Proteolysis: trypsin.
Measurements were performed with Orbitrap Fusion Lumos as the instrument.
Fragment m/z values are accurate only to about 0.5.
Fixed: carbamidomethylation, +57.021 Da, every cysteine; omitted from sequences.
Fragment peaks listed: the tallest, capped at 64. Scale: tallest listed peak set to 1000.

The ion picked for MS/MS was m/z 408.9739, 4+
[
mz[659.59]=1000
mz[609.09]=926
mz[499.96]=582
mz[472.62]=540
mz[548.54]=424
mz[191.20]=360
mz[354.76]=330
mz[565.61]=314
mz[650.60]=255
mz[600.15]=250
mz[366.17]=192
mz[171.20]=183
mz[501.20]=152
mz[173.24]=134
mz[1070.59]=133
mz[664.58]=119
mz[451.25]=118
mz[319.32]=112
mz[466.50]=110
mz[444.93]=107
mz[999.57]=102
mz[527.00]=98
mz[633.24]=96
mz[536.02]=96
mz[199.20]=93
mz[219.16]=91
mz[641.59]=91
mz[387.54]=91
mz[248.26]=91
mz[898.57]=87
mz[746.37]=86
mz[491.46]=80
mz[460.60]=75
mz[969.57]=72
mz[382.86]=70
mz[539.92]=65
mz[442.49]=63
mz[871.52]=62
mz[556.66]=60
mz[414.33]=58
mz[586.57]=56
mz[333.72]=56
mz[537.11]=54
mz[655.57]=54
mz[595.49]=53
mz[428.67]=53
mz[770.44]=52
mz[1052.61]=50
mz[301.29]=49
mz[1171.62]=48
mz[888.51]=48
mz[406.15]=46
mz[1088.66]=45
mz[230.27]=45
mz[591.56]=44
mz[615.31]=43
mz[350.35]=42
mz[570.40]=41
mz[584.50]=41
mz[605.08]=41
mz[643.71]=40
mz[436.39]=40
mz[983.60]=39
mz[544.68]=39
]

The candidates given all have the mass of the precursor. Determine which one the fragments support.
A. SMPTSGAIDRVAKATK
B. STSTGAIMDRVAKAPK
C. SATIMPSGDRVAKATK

Choice A (SMPTSGAIDRVAKATK). b and y ions matched to peaks: 14 for A, 4 for B and 7 for C.

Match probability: 0.99
What each peak is: 659.59 -> y13^2+, 609.09 -> y12^2+, 499.96 -> b10-H2O^2+, 472.62 -> y14^3+, 191.20 -> a2, 565.61 -> y11^2+, 650.60 -> y13-H2O^2+, 319.32 -> y3, 444.93 -> y8^2+, 219.16 -> b2, 387.54 -> y7^2+, 248.26 -> y2, 871.52 -> y8-NH3, 301.29 -> y3-H2O, 888.51 -> y8, 230.27 -> y2-H2O, 983.60 -> y9-H2O